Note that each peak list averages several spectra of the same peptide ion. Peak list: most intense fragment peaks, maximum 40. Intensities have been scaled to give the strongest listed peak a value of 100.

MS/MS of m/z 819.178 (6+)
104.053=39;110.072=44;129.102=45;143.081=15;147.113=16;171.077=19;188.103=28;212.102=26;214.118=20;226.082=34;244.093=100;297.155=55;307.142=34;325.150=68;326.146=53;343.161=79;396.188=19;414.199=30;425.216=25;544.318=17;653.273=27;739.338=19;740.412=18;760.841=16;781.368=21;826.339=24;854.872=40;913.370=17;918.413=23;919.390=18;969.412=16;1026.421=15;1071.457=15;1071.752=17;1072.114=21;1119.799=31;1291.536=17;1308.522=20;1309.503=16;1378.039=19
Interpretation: ENVAPNNVDN[Deamidated]N[Deamidated]GVNTGSGGTMLHSDGSSMNNDGMTKDEEHKNTMC[Carbamidomethyl]K (very low); or ENVAPNNVDNN[Deamidated]GVN[Deamidated]TGSGGTMLHSDGSSMNNDGMTKDEEHKNTMC[Carbamidomethyl]K (very low); or ENVAPN[Deamidated]NVDNN[Deamidated]GVNTGSGGTMLHSDGSSMNNDGMTKDEEHKNTMC[Carbamidomethyl]K (very low); or ENVAPNNVDNN[Deamidated]GVNTGSGGTMLHSDGSSMN[Deamidated]NDGMTKDEEHKNTMC[Carbamidomethyl]K (very low)
The peaks do not settle the modification site.
Ion assignments, taking the likeliest candidate: 104.05 = imm(M); 110.07 = imm(H); 129.10 = y1-H2O; 147.11 = y1; 212.10 = internal PN; 214.12 = internal NV; 226.08 = b2-H2O; 244.09 = b2; 307.14 = y2; 325.15 = b3-H2O; 326.15 = internal PNN; 343.16 = b3; 396.19 = b4-H2O; 414.20 = b4; 425.22 = internal PNNV; 653.27 = y5; 739.34 = b7; 760.84 = y12++; 781.37 = y6; 854.87 = y14++; 918.41 = y7; 969.41 = y16++; 1026.42 = y17++; 1071.46 = y29+++; 1291.54 = y10; 1308.52 = y23++

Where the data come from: The sample derives from Escherichia coli. Fragmentation technique: HCD.